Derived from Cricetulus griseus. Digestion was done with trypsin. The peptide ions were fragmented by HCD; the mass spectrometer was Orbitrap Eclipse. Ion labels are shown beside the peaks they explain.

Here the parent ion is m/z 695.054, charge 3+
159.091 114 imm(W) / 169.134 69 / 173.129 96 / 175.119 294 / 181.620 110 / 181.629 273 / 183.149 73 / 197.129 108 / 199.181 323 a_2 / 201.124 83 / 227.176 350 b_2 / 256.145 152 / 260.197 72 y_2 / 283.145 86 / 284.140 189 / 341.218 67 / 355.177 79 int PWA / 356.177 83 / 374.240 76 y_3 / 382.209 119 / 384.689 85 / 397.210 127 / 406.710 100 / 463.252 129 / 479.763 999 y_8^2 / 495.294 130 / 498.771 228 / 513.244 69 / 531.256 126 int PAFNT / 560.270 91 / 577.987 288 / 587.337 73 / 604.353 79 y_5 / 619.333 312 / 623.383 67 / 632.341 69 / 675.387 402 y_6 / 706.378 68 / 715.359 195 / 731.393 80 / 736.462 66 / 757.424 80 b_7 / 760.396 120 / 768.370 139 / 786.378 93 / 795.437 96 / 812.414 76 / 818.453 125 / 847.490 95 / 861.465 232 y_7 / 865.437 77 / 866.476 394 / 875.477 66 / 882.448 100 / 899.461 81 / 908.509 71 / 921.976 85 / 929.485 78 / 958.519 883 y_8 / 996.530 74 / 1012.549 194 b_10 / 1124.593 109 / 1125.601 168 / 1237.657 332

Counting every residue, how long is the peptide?
Residues: 19.

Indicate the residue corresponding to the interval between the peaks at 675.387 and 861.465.
The gap is 186.078, which matches tryptophan (W), residue mass 186.079.

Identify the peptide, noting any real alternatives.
{"LLPAFNTPTGIPWAMVNLK": "99%"}

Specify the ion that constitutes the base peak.
The signal at m/z 479.763 corresponds to y_8^2, namely the last 8 residues (PWAMVNLK), charge 2+.

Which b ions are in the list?
b2, b7 and b10.

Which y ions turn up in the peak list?
y2, y3, y5, y6, y7 and y8.